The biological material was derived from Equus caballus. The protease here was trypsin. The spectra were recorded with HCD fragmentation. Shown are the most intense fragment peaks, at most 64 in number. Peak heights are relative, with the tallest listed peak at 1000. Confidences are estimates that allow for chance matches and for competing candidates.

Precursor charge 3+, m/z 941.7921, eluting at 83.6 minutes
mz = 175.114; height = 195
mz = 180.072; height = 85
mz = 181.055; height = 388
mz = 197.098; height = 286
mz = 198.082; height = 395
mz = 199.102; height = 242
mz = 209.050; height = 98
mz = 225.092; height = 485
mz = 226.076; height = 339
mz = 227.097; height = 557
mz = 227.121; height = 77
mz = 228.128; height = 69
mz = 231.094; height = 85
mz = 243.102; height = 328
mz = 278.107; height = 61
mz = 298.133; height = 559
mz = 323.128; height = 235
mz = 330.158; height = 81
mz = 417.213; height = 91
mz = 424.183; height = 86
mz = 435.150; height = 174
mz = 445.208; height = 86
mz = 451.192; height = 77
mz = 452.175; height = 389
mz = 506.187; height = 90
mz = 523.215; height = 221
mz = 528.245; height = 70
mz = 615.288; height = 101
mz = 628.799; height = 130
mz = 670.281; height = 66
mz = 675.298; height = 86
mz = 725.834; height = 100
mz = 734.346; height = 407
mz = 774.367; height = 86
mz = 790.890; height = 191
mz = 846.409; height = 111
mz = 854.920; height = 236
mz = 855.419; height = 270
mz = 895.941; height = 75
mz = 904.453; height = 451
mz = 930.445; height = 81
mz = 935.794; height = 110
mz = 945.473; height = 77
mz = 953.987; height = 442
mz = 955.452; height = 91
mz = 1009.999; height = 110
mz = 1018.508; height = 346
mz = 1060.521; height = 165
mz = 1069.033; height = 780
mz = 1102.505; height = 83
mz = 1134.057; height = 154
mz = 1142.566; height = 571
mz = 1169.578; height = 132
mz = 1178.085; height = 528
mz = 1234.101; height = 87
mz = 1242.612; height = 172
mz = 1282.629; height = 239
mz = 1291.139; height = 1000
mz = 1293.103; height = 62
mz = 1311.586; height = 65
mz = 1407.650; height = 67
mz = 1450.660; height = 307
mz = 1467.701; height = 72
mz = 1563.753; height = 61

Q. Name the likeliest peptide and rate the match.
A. QNPEAFTEVVQLPNHFSNRYYNR (99%)

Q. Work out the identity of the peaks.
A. 445.208 (internal-PEAF), 451.192 (b4-H2O), 452.175 (b4-NH3), 523.215 (b5-NH3), 615.288 (y4), 628.799 (y9^2+), 670.281 (b6-NH3), 675.298 (internal-PEAFTE), 725.834 (y11-NH3^2+), 734.346 (y11^2+), 790.890 (y12^2+), 846.409 (y13-NH3^2+), 854.920 (y13^2+), 855.419 (y13^2+ M+1), 895.941 (y14-NH3^2+), 904.453 (y14^2+), 935.794 (precursor-H2O^3+), 945.473 (y15-NH3^2+), 953.987 (y15^2+), 1009.999 (y16-NH3^2+), 1018.508 (y16^2+), 1060.521 (y17-NH3^2+), 1069.033 (y17^2+), 1102.505 (y8-NH3), 1134.057 (y18-NH3^2+), 1142.566 (y18^2+), 1169.578 (y19-NH3^2+), 1178.085 (y19^2+), 1234.101 (y20-NH3^2+), 1242.612 (y20^2+), 1282.629 (y21-NH3^2+), 1291.139 (y21^2+), 1450.660 (y11-NH3), 1467.701 (y11), 1563.753 (y12-NH3)

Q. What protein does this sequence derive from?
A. Stanniocalcin-1 (STC1, A0A9L0SBT2), residues 165 to 187.